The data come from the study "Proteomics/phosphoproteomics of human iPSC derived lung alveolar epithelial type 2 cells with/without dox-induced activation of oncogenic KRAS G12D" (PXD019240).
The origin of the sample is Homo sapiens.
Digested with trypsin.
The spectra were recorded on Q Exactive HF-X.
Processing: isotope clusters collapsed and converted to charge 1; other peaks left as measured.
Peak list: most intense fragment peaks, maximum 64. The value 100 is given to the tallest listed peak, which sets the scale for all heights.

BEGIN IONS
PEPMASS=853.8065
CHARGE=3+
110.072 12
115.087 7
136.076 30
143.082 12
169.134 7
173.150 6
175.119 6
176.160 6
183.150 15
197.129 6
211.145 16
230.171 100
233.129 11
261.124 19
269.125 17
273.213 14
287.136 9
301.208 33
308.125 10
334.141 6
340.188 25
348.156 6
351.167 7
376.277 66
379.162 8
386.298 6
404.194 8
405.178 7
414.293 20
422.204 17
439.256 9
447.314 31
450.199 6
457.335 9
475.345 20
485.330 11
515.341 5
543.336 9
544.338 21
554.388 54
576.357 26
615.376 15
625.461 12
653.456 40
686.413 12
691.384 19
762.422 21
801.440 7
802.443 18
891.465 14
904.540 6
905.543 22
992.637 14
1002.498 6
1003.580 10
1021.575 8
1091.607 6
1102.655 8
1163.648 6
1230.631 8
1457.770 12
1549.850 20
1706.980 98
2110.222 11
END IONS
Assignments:
376.277: y1 +K[+229.1629]
447.314: y2 +A
576.357: y3 +E
691.384: y4 +D
762.422: y5 +A
891.465: y6 +E
1457.770: y11
2110.222: y15
143.082: b2 +AA
287.136: b4 +SG
450.199: b5 +Y
1003.580: b8 +PVK[+229.1629]
1102.655: b9 +V
1002.498: y7-NH3
269.125: b4-H2O
115.087: a2
422.204: a5
308.125: int SGY
340.188: int PLE
379.162: int ASGY
405.178: int SGYP
439.256: int VPLE
554.388: int PVK[+229.1629]
653.456: int PVK[+229.1629]V
136.076: immonium Y
230.171: whole tag
Putative IDs: {"AASGYPVK[+229.1629]VPLEVQEADEAK[+229.1629]": 0.99}
Mods: a TMT 6/10/11-plex tag on K8 and a TMT 6/10/11-plex tag on K20 | Molecular formula: C109[13C]8H189N25[15N]2O36 | Theoretical neutral mass: 2558.3998 Da | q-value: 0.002 | Protein: Valine--tRNA ligase (VARS1, P26640) | Observed mass: 2558.398 Da